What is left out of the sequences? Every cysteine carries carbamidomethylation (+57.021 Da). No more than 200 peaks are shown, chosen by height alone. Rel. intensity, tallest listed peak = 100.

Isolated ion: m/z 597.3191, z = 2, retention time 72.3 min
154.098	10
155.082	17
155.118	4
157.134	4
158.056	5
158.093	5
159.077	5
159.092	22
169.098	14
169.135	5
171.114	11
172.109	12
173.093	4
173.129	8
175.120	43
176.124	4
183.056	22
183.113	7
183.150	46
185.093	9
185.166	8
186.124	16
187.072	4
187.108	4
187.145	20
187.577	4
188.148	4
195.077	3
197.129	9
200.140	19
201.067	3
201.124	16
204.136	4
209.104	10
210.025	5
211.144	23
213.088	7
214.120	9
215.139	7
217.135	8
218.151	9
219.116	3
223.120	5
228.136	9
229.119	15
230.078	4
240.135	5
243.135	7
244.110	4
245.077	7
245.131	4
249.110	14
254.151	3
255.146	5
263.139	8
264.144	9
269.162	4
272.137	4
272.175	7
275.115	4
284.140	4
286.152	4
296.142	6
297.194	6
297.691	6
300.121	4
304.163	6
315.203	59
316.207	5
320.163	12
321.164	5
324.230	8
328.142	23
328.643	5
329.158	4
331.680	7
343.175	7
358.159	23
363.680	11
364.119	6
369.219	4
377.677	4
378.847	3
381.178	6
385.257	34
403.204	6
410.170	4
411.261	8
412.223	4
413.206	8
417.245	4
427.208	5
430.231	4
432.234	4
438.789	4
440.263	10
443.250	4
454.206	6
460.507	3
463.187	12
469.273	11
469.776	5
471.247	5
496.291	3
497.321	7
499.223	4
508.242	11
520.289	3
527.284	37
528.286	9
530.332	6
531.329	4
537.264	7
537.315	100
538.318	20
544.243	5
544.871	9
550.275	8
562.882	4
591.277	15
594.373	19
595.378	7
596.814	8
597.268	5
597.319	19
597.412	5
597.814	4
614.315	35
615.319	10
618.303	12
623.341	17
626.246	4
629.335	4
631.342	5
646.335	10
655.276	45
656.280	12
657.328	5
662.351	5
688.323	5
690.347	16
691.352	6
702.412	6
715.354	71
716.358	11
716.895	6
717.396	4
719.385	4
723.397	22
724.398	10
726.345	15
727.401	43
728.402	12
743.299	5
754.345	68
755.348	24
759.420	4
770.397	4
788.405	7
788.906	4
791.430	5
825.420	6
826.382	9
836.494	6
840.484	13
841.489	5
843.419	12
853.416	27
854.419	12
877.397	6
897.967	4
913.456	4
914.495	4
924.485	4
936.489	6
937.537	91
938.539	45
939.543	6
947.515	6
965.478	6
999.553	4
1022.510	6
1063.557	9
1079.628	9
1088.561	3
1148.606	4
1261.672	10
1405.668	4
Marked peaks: [(175.120, "y1 +R"), (272.175, "y2 +P"), (440.263, "y4 +PA"), (537.315, "y5 +P"), (269.162, "y5++"), (723.397, "y6 +W"), (229.119, "b2 +LD"), (358.159, "b3 +E"), (471.247, "b4 +L"), (657.328, "b5 +W"), (158.093, "y1-NH3"), (255.146, "y2-NH3"), (520.289, "y5-NH3"), (947.515, "y8-H2O"), (201.124, "a2"), (443.250, "a4"), (629.335, "a5"), (597.319, "p++"), (159.092, "W immonium"), (176.124, "y1 isotope"), (538.318, "y5 isotope"), (724.398, "y6 isotope")]
Match: LDELWPPAPR
Match probability: 0.99
Modified residues: none
Chemical formula: C56H84N14O15
Theoretical neutral mass: 1192.6241 Da
Protein match: RCK N-terminal domain-containing protein (CHLRE_16g687450v5, A0A2K3CUL6)
Position in protein: 411-420
Species: Chlamydomonas reinhardtii
Observed mass: 1192.624 Da
Probable second peptide in the scan: KYSEM(ox)VVPILSPDPAK, 3+, precursor 597.32. Ions: y2 218.151, y3 315.203, y4 430.231, b4 508.242, y5 527.284, y6 614.315, b5 655.276, y7 727.401, b6 754.345, y8 840.484, b7 853.416, y9 937.537, b9 1063.557

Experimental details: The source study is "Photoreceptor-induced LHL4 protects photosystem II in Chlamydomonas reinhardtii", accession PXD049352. Sample from Chlamydomonas reinhardtii. Digestion protease: trypsin. Spectra from Orbitrap Exploris 480.